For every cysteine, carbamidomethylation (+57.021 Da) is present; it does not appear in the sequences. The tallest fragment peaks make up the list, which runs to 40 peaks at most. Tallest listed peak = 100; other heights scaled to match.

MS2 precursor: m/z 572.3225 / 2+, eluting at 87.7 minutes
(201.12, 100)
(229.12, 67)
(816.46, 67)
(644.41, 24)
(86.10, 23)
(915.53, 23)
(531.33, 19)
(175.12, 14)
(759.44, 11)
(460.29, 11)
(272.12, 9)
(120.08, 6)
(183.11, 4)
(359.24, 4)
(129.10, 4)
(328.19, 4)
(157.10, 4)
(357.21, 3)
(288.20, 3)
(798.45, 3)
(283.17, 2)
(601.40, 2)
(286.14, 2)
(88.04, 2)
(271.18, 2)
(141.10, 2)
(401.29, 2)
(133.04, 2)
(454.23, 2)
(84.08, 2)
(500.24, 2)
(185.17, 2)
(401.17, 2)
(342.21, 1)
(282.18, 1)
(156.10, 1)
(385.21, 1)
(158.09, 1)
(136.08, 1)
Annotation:
mz,ion
175.12,y1
288.20,y2
359.24,y3
460.29,y4
531.33,y5
644.41,y6
759.44,y7
816.46,y8
915.53,y9
229.12,b2
328.19,b3
385.21,b4
500.24,b5
158.09,y1-NH3
271.18,y2-NH3
342.21,y3-NH3
798.45,y8-H2O
88.04,a1
201.12,a2
357.21,a4
129.10,int(VG-CO)
157.10,int(VG)
272.12,int(VGD)
286.14,int(GDL)
86.10,imm. L/I
Possible peptides:
#1 DLVGDLATAIR | confident, 99%
PTMs: none
Molecular formula: C49H86N14O17
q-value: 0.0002

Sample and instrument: Digestion enzyme: trypsin. Data were collected on Q Exactive.